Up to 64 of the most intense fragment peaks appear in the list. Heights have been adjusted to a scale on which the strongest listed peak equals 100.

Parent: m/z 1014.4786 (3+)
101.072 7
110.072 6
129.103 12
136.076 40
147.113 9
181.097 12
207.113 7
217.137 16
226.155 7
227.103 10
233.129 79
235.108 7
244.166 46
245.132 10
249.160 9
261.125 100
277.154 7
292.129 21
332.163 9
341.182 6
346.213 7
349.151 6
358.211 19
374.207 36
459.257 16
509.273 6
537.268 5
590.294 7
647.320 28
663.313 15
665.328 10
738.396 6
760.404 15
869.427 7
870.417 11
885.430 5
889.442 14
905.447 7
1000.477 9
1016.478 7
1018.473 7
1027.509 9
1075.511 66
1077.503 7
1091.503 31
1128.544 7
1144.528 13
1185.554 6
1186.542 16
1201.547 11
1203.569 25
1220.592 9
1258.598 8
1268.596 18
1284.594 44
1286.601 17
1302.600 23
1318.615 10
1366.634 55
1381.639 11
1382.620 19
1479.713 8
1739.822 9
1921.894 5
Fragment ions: int. PY (261.125), int. PY-CO (233.129), y10 (1075.511), y12 (1366.634), y2 (244.166), b12-H2O (1284.594), immonium Y (136.076), int. PYI (374.207), y6 (647.320), y11 (1203.569), b12 (1302.600), int. YQ (292.129), y3 (358.211), b13-NH3 (1382.620), y22-H2O++ (1268.596), y4 (459.257), a2 (217.137), y11-NH3 (1186.542), y7 (760.404), y8 (889.442), b10 (1144.528), y1-H2O (129.103), b11 (1201.547), y15++ (870.417), b13-H2O (1381.639), int. PYIYQ (665.328), b2 (245.132), y9-H2O (1000.477), int. YI-CO (249.160), y15 (1739.822), y1 (147.113), y13 (1479.713), immonium Q (101.072), y2-H2O (226.155), int. YI (277.154), b9 (1016.478), y9 (1018.473), y5 (590.294), immonium H (110.072), y3-NH3 (341.182), b7 (738.396), int. YQG (349.151), y11-H2O (1185.554), b8 (885.430), int. PYIY (537.268)
Match: MLATAIHM[+15.9949]MQGTPYIYQGEELGMTNPK
Certainty: toss-up
Close rivals: M[+15.9949]LATAIHMMQGTPYIYQGEELGMTNPK (long shot); MLATAIHMM[+15.9949]QGTPYIYQGEELGMTNPK (long shot)
The fragments leave the site open.
Source protein: Trehalose-6-phosphate hydrolase (treA, P39795)
Protein positions: 350-376
Species: Bacillus subtilis

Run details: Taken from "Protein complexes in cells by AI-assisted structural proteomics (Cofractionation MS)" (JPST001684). Organism(s): Bacillus subtilis subsp. subtilis str. 168. Sample conditions: strain: 168. Proteins were digested with trypsin. The instrument in this experiment was Q Exactive.